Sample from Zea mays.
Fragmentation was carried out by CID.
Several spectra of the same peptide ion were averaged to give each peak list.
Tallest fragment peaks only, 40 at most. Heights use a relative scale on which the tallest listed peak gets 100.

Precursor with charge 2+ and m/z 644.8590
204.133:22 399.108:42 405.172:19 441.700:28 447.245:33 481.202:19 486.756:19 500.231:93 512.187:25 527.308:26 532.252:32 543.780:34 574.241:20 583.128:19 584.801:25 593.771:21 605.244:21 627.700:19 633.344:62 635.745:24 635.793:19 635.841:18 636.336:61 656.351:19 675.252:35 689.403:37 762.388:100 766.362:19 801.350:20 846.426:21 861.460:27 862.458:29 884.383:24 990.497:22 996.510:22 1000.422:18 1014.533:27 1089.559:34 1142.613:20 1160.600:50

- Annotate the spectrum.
  - y8, 762.388
- y7, 633.344
- p-17^2+, 636.336
- y12, 1160.600
- y11, 1089.559
- y5, 447.245
- y9 isotope, 862.458
- b10, 1014.533
- y9, 861.460
- b5, 527.308
- y2, 204.133
- y10, 990.497
- b10-18, 996.510
- b12, 1142.613
- y10-18^2+, 486.756
- b6, 656.351
- p-18^2+, 635.841

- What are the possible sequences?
  KAVEVESVATAGK
Estimated confidence: 0.99

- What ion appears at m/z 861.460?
  Assignment for m/z 861.460: y9, i.e. the last 9 residues (VESVATAGK), charge 1+.

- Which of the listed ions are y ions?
  y2, y5, y7, y8, y9, y10, y11 and y12.

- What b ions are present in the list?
  b5, b6, b10 and b12.